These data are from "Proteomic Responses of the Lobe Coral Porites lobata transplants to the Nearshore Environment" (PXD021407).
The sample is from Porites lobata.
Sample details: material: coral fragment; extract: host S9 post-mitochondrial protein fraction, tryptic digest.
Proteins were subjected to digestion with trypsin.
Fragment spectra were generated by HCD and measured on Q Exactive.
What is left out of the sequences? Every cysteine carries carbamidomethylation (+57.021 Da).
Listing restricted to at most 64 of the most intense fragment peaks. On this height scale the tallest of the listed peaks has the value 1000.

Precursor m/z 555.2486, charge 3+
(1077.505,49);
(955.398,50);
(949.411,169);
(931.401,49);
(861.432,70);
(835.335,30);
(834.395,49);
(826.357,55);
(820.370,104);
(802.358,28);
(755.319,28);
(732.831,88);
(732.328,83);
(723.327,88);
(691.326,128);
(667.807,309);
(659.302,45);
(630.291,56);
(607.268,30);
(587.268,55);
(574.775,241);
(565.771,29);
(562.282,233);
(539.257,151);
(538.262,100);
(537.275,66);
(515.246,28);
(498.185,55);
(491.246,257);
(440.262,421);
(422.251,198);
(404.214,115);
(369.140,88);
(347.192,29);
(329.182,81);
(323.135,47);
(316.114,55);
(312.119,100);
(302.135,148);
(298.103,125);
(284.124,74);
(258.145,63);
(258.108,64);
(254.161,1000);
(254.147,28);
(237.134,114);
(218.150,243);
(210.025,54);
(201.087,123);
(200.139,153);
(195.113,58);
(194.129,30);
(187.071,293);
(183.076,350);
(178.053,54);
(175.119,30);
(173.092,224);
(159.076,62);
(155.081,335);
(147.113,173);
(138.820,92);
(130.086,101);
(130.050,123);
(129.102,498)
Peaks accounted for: 129.102 = y1-H2O; 130.086 = y1-NH3; 147.113 = y1; 159.076 = int(AS); 173.092 = a2; 183.076 = b2-H2O; 187.071 = int(EG); 200.139 = y2-H2O; 201.087 = b2; 218.150 = y2; 258.108 = int(AEG); 258.145 = int(KE); 298.103 = int(EGE-H2O); 302.135 = a3; 312.119 = b3-H2O; 316.114 = int(EGE); 329.182 = y3-H2O; 347.192 = y3; 369.140 = b4-H2O; 404.214 = y4; 491.246 = y5; 498.185 = b5-H2O; 539.257 = y10++; 562.282 = y6; 565.771 = y11-H2O++; 574.775 = y11++; 630.291 = y12-H2O++; 667.807 = y13++; 691.326 = y7; 723.327 = y14-H2O++; 732.328 = y14++; 732.831 = y14++ isotope; 802.358 = y8-H2O; 820.370 = y8; 826.357 = b8-H2O; 931.401 = y9-H2O; 949.411 = y9; 955.398 = b9-H2O; 1077.505 = y10
Ranking:
1. EAEGEAKEEEASGEAK	99%
PTMs: none
Molecular formula: C66H106N18O32
Precursor mass error: +1.2 ppm
Share of listed intensity explained: 63%
Cleavages seen: 13 of 15
Organism: Porites lobata
Observed mass: 1662.724 Da